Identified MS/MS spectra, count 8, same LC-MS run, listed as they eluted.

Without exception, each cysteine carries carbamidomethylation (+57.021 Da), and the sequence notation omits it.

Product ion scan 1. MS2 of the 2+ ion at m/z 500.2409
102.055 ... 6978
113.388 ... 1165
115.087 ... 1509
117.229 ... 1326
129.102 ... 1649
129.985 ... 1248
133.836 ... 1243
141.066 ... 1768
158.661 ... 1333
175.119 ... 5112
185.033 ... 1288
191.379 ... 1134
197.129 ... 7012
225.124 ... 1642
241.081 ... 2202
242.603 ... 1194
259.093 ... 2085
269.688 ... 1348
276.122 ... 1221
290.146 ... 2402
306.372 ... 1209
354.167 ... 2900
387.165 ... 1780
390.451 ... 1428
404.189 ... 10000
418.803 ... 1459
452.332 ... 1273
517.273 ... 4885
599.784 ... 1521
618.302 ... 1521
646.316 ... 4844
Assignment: (pyro)-QLEELNDR
Confidence: 0.99
Formula: C41H66N12O17; Matched intensity: 67%; Cleavages seen: 6 of 7; Protein: BMA-MYO-3 (Bma-myo-3, A0A1P6BIP7); Protein's organism: Brugia malayi
Fragment assignments: 102.06 is Imm-E | 175.12 is y1+ | 197.13 is a2+ | 225.12 is b2+ | 241.08 is internal EE-H2O | 259.09 is internal EE | 290.15 is y2+ | 354.17 is b3+ | 387.17 is y3-NH3+ | 404.19 is y3+ | 517.27 is y4+ | 646.32 is y5+

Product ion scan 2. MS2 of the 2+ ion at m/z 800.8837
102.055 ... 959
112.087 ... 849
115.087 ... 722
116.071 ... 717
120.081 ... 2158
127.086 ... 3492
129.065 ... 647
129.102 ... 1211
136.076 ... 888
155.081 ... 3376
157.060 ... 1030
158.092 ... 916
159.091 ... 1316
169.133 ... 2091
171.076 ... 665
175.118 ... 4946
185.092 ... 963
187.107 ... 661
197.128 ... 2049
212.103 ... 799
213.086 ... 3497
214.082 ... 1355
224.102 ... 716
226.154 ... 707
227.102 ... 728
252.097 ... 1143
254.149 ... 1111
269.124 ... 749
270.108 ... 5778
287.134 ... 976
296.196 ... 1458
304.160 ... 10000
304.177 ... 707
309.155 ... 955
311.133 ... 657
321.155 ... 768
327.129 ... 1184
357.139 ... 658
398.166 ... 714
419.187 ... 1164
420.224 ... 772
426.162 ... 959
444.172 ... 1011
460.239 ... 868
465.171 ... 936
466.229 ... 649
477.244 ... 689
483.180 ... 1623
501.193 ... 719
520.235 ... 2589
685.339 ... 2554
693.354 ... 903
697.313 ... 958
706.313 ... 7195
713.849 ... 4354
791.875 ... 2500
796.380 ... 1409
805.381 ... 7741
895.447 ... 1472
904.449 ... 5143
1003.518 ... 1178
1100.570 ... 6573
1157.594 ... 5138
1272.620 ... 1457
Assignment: SSGPDGPVVVWTDER
Confidence: 0.99
Formula: C69H105N19O25; Matched intensity: 84%; Cleavages seen: 13 of 14
Fragment assignments: 102.06 is Imm-E | 112.09 is Imm-R-NH3 | 127.09 is internal GP-CO | 155.08 is internal GP | 157.06 is b2-H2O+ | 158.09 is y1-NH3+ | 159.09 is Imm-W | 169.13 is internal PV-CO | 175.12 is y1+ | 185.09 is internal PD-CO | 197.13 is internal PV | 213.09 is internal PD | 214.08 is b3-H2O+ | 254.15 is internal GPV | 270.11 is internal GPD | 287.13 is y2-NH3+ | 296.20 is internal PVV | 304.16 is y2+ | 311.13 is b4-H2O+ | 327.13 is internal GPDG | 357.14 is internal SGPD | 419.19 is y3+ | 426.16 is b5-H2O+ | 444.17 is b5+ | 466.23 is internal PDGPV | 483.18 is b6-H2O+ | 501.19 is b6+ | 520.24 is y4+ | 685.34 is y12++ | 697.31 is b8+ | 706.31 is y5+ | 713.85 is y13++ | 791.88 is p-H2O++ | 796.38 is b9+ | 805.38 is y6+ | 895.45 is b10+ | 904.45 is y7+ | 1003.52 is y8+ | 1100.57 is y9+ | 1157.59 is y10+ | 1272.62 is y11+

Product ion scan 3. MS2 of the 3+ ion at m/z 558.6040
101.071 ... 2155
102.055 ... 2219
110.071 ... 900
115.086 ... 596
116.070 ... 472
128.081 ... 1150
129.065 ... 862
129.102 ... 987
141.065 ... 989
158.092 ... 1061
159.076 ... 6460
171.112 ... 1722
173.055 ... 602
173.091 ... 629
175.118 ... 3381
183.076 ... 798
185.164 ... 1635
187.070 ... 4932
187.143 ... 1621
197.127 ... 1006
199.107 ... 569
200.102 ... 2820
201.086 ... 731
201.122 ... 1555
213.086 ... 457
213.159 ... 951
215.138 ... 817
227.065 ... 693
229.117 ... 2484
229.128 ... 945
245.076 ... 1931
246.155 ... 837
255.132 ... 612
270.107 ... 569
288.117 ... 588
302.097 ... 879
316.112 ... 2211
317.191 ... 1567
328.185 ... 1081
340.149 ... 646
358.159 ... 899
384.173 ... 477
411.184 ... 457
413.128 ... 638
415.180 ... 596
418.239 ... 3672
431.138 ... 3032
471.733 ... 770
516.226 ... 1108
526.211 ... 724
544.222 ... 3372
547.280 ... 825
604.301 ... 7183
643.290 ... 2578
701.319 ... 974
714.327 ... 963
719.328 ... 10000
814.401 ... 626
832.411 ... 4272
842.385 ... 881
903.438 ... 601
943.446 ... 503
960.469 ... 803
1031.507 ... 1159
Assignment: DAEDLVAQIDGETAAR
Confidence: 0.99
Formula: C68H112N20O29; Matched intensity: 87%; Cleavages seen: 14 of 15
Fragment assignments: 101.07 is Imm-Q | 102.06 is Imm-E | 158.09 is y1-NH3+ | 159.08 is a2+ | 171.11 is internal VA | 173.06 is internal DG | 173.09 is internal TA | 175.12 is y1+ | 183.08 is internal AE-H2O | 185.16 is internal LV-CO | 187.07 is b2+ | 200.10 is internal AQ | 201.09 is internal AE | 201.12 is internal DL-CO | 213.16 is internal LV | 227.07 is internal ED-H2O | 229.12 is internal DL | 229.13 is y2-NH3+ | 245.08 is internal ED | 246.16 is y2+ | 288.12 is a3+ | 302.10 is internal DGE | 316.11 is b3+ | 317.19 is y3+ | 328.19 is internal DLV | 340.15 is internal EDL-H2O | 358.16 is internal EDL | 413.13 is b4-H2O+ | 415.18 is internal IDGE | 418.24 is y4+ | 431.14 is b4+ | 471.73 is y9-H2O++ | 516.23 is a5+ | 526.21 is b5-H2O+ | 544.22 is b5+ | 547.28 is y5+ | 604.30 is y6+ | 643.29 is b6+ | 701.32 is y7-H2O+ | 714.33 is b7+ | 719.33 is y7+ | 814.40 is y8-H2O+ | 832.41 is y8+ | 842.39 is b8+ | 943.45 is y9-NH3+ | 960.47 is y9+ | 1031.51 is y10+

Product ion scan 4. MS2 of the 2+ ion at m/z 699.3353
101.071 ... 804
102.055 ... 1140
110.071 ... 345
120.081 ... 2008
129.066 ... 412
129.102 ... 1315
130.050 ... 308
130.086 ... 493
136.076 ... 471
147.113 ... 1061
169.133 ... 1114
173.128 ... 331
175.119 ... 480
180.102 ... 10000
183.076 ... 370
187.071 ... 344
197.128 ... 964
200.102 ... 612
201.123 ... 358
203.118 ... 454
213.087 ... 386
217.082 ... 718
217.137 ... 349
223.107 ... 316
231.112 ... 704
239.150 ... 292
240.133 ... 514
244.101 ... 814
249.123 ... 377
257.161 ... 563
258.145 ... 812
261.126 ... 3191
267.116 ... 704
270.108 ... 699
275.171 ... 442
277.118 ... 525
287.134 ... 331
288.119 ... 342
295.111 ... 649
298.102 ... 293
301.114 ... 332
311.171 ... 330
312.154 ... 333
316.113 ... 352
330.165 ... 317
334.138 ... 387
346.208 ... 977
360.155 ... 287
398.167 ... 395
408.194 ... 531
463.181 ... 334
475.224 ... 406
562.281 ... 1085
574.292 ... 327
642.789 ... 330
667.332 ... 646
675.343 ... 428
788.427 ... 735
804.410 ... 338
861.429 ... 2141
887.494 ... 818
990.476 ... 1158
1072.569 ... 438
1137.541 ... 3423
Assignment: IM(ox)FEGELSEAQK
Confidence: 0.99
Formula: C60H96N14O22S; Matched intensity: 50%; Cleavages seen: 9 of 11
Fragment assignments: 101.07 is Imm-Q | 102.06 is Imm-E | 120.08 is Imm-F | 129.10 is y1-H2O+ | 130.09 is y1-NH3+ | 147.11 is y1+ | 197.13 is b2-CH4SO+ | 257.16 is y2-H2O+ | 258.15 is y2-NH3+ | 261.13 is b2+ | 270.11 is internal SEA-H2O | 275.17 is y2+ | 288.12 is internal SEA | 298.10 is internal EGE-H2O | 312.15 is internal ELS-H2O | 316.11 is internal EGE | 330.17 is internal ELS | 334.14 is internal FEG | 346.21 is y3+ | 408.19 is b3+ | 463.18 is internal FEGE | 562.28 is y5+ | 642.79 is y11++ | 667.33 is p-CH4SO++ | 804.41 is y7+ | 861.43 is y8+ | 990.48 is y9+ | 1137.54 is y10+

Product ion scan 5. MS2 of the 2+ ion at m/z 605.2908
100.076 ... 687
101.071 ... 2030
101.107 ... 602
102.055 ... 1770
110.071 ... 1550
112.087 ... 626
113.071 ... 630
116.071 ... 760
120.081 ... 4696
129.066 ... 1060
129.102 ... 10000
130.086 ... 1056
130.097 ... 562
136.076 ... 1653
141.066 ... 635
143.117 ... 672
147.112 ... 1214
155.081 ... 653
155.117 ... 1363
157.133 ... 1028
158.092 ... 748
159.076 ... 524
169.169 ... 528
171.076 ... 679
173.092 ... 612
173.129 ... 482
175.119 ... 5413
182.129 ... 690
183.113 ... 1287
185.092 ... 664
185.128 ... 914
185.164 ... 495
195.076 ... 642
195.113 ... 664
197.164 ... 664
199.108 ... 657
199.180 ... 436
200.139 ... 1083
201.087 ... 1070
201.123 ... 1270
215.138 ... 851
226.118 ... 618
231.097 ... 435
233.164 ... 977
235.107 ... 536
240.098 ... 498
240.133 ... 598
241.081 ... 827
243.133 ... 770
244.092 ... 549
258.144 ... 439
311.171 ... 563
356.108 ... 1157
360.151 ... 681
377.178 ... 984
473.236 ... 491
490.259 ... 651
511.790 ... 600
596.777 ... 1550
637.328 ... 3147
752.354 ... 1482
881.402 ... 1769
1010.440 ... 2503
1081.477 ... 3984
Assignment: KAEEDFISDR
Confidence: 0.99
Formula: C51H80N14O20; Matched intensity: 48%; Cleavages seen: 8 of 9
Fragment assignments: 101.11 is a1+ | 102.06 is Imm-E | 112.09 is Imm-R-NH3 | 120.08 is Imm-F | 158.09 is y1-NH3+ | 173.09 is internal AE-CO | 173.13 is internal IS-CO | 175.12 is y1+ | 182.13 is b2-H2O+ | 183.11 is b2-NH3+ | 200.14 is b2+ | 201.09 is internal AE | 201.12 is internal IS | 311.17 is b3-H2O+ | 360.15 is y3-NH3+ | 377.18 is y3+ | 473.24 is y4-NH3+ | 490.26 is y4+ | 596.78 is p-NH3++ | 637.33 is y5+ | 752.35 is y6+ | 881.40 is y7+ | 1010.44 is y8+ | 1081.48 is y9+

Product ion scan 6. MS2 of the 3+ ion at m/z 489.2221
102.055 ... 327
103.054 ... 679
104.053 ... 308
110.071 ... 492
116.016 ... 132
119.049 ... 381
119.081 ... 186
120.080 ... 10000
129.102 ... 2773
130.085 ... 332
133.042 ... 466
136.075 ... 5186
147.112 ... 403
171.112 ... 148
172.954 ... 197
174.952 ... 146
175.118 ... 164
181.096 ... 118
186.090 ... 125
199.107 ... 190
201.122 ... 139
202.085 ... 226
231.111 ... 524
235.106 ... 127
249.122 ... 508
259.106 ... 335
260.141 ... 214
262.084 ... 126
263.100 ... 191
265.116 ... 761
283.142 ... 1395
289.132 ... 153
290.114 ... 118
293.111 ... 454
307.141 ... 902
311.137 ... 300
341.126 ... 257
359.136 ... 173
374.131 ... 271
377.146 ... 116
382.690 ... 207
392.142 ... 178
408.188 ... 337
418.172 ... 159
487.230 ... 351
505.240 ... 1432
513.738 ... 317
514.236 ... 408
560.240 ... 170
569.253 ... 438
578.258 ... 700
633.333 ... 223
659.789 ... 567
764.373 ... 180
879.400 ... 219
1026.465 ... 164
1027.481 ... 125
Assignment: FYEFDMKPTCK
Confidence: 0.99
Formula: C67H96N14O19S2; Matched intensity: 87%; Cleavages seen: 10 of 10; Protein: LIM domain-containing protein (Bma-unc-97, A0A0J9XMT5); Protein's organism: Brugia malayi
Fragment assignments: 102.06 is Imm-E | 104.05 is Imm-M | 120.08 is Imm-F | 129.10 is y1-H2O+ | 130.09 is y1-NH3+ | 133.04 is Imm-C(cam) | 136.08 is Imm-Y | 147.11 is y1+ | 171.11 is internal PT-CO | 181.10 is internal PT-H2O | 199.11 is internal PT | 235.11 is internal FD-CO | 260.14 is internal MK | 262.08 is internal TC | 263.10 is internal FD | 265.12 is internal YE-CO | 283.14 is a2+ | 289.13 is y2-H2O+ | 290.11 is y2-NH3+ | 293.11 is internal YE | 307.14 is y2+ | 311.14 is b2+ | 341.13 is internal PTC-H2O | 359.14 is internal PTC | 374.13 is internal EFD-H2O | 382.69 is y6++ | 392.14 is internal EFD | 408.19 is y3+ | 487.23 is y4-H2O+ | 505.24 is y4+ | 513.74 is y8++ | 514.24 is y8++ isotope | 569.25 is y9-H2O++ | 578.26 is y9++ | 633.33 is y5+ | 659.79 is y10++ | 764.37 is y6+ | 879.40 is y7+ | 1026.47 is y8+

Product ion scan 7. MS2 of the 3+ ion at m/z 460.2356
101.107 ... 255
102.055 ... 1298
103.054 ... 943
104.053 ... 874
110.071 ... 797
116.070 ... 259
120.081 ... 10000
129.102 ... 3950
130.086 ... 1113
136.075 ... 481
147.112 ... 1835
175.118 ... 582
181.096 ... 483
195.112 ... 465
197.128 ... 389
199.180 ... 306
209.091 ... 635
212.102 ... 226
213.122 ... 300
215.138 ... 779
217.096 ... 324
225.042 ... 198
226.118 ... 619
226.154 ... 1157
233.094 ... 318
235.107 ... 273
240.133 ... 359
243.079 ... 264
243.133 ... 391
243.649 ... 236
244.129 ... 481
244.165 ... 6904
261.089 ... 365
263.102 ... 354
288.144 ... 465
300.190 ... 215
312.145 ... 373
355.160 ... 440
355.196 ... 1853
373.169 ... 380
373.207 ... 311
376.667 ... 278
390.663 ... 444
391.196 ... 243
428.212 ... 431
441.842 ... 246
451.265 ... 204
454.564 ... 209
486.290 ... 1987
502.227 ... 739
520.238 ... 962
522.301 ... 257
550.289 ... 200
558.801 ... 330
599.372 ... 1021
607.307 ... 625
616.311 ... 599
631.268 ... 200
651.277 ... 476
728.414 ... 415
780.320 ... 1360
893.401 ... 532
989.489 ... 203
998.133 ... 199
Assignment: FDKEMEILEPK
Confidence: 0.99
Formula: C62H99N13O20S; Matched intensity: 81%; Cleavages seen: 10 of 10; Protein: Uncharacterized protein (Bma-dig-1, A0A4E9F4E4); Protein's organism: Brugia malayi
Fragment assignments: 101.11 is Imm-K | 102.06 is Imm-E | 104.05 is Imm-M | 120.08 is Imm-F | 129.10 is y1-H2O+ | 130.09 is y1-NH3+ | 147.11 is y1+ | 215.14 is internal EI-CO | 226.15 is y2-H2O+ | 233.09 is internal EM-CO | 235.11 is a2+ | 243.08 is internal EM-H2O | 243.13 is internal EI | 243.65 is y4++ | 244.13 is internal DK | 244.17 is y2+ | 261.09 is internal EM | 263.10 is b2+ | 300.19 is y5++ | 355.16 is internal DKE-H2O | 355.20 is y3-H2O+ | 373.17 is internal DKE | 373.21 is y3+ | 390.66 is b6++ | 391.20 is b3+ | 486.29 is y4+ | 502.23 is b4-H2O+ | 520.24 is b4+ | 550.29 is y9-NH3++ | 558.80 is y9++ | 599.37 is y5+ | 607.31 is y10-H2O++ | 616.31 is y10++ | 651.28 is b5+ | 728.41 is y6+ | 780.32 is b6+ | 893.40 is b7+

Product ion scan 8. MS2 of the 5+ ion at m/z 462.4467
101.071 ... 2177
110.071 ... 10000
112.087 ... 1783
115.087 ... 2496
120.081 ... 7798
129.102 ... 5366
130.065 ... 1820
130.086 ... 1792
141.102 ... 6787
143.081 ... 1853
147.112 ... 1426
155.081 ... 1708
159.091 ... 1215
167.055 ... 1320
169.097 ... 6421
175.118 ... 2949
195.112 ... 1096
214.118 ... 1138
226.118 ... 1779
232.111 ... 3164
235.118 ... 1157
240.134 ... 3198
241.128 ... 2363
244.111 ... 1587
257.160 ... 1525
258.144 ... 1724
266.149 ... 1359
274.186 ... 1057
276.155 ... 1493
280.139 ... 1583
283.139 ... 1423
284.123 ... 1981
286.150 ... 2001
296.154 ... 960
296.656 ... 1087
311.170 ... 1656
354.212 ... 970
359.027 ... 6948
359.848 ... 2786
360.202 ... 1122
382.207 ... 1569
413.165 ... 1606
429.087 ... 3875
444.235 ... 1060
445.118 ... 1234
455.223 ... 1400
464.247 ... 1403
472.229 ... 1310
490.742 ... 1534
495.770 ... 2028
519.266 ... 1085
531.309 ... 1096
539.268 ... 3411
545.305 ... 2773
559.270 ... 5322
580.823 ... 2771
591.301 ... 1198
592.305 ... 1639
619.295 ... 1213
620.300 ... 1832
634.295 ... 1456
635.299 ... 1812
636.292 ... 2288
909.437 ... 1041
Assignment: KADKPPAPAGGVAAPAAAAHPGEEK
Confidence: 0.90
Formula: C101H162N30O32; Matched intensity: 43%; Cleavages seen: 9 of 24; Protein: Bm85, isoform b (Bm1_02975, A0A0J9XMH3); Protein's organism: Brugia malayi
Fragment assignments: 110.07 is Imm-H | 129.10 is y1-H2O+ | 130.09 is y1-NH3+ | 147.11 is y1+ | 214.12 is internal GGV | 226.12 is internal PAG | 240.13 is internal APA | 258.14 is y2-H2O+ | 266.15 is internal PPA | 276.16 is y2+ | 280.14 is y5++ | 283.14 is internal PAGG | 284.12 is internal PGE | 311.17 is internal AAPA | 359.85 is y11+++ | 382.21 is internal PAGGV | 413.17 is internal PGEE | 455.22 is y9++ | 490.74 is y10++ | 495.77 is b11++ | 519.27 is internal PAAAAH | 539.27 is y11++ | 545.31 is b12++ | 559.27 is y5+ | 580.82 is b13++ | 909.44 is y9+

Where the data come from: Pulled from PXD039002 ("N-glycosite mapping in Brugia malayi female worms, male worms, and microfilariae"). Material from Brugia malayi was analysed. Sample conditions: material: whole worms; time: adult male; treatment: PNGase F deglycosylation in 18O water; extract: total tryptic peptides (no enrichment). The digesting enzyme was trypsin. Instrument of acquisition: Q Exactive.